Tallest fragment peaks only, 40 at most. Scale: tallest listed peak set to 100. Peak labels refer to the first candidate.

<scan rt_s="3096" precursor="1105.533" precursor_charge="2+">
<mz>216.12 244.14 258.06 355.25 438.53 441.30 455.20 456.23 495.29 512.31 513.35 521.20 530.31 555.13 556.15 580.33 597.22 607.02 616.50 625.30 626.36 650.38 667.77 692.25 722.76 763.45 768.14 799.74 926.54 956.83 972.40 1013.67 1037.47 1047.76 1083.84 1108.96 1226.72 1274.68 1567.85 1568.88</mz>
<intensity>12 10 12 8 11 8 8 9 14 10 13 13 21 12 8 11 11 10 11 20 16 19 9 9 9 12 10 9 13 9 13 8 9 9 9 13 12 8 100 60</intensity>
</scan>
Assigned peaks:
mz,ion
258.06,b2
355.25,b3-NH3
455.20,b4-H2O
456.23,b4-NH3
512.31,b5-H2O
513.35,b5-NH3
521.20,y4
530.31,b5
625.30,b6-H2O
650.38,y5
763.45,y6
926.54,y7
1013.67,y8
1226.72,y10
1567.85,y13
1568.88,y13 M+1
Likeliest peptide: QENTGIPEDNVSYLENLFK
Probability correct: 99%
Chemical formula: C97H148N24O35; Monoisotopic mass: 2209.0539 Da; Explained intensity: 57%; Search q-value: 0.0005; Species: Ruminiclostridium cellulolyticum

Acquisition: Experimental condition: organism: Ruminiclostridium cellulolyticum + Desulfovibrio vulgaris + Methanospirillum hungatei + Methanosaeta concilii; strain: H10 + Hildenborough + JF-1 + GP6; material: cells (quad-culture cell pellet); medium: modified VM medium with 10 g/L cellulose. The protease used was trypsin. The measurements used LTQ Orbitrap Elite as the mass spectrometer and HCD for fragmentation. Low-resolution MS/MS; allow 0.5 m/z on fragment masses.